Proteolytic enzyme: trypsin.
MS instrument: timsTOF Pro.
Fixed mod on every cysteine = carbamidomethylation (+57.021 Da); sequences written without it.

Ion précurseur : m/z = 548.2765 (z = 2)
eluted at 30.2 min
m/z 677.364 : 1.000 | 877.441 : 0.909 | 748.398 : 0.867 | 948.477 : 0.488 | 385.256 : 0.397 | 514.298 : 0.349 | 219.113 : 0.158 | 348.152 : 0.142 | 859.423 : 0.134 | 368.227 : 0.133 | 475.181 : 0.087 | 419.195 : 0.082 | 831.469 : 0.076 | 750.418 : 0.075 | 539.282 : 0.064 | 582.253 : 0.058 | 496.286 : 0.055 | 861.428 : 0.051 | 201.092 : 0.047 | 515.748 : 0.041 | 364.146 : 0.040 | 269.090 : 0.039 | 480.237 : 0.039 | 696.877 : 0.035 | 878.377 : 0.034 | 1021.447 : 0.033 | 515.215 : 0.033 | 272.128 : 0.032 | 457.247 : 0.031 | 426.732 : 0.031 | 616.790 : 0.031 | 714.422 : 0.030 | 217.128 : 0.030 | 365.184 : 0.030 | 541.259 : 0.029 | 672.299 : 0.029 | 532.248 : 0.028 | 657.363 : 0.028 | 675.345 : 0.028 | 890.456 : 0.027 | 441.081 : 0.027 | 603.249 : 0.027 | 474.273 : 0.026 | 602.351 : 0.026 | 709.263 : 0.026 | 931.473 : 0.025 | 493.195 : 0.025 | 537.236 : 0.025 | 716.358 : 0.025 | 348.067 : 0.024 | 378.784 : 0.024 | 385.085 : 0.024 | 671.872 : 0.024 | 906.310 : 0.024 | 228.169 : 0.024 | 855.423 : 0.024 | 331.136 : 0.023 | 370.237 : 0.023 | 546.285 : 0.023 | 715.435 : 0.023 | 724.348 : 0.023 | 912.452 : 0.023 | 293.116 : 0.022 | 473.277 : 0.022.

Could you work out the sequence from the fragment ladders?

The precursor at m/z 548.2765, charge 2+, has a neutral mass of 1094.538 Da.

y-ion series, C-terminus onward, starting at 19.018 (water plus a proton):
y? 385.256: +366.238 = an open gap
y? 514.298: +129.042 = E
y? 677.364: +163.066 = Y
y? 748.398: +71.034 = A
y? 877.441: +129.043 = E
y? 948.477: +71.036 = A
MH+ - last y ion: 147.07 = F

Series: b; read from: N-terminus; start: a proton (1.007):
b2 219.113: +218.106 = a gap, perhaps A + F
b3 348.152: +129.039 = E
b4 419.195: +71.043 = A
b5 582.253: +163.058 = Y

From these steps alone: FAEAYE<366.238>.

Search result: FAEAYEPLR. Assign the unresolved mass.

Gap 366.238 -> PLR (366.238)
Peptide mass: 1094.540 Da (calculated).

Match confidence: 99%
Peak assignments: {"b2": 219.11, "b3": 348.15, "y3-NH3": 368.23, "y3": 385.26, "b4": 419.20, "EAYE internal": 493.20, "y4-H2O": 496.29, "y4": 514.30, "b5": 582.25, "y5": 677.36, "y6": 748.40, "y7-H2O": 859.42, "y7": 877.44, "y8": 948.48}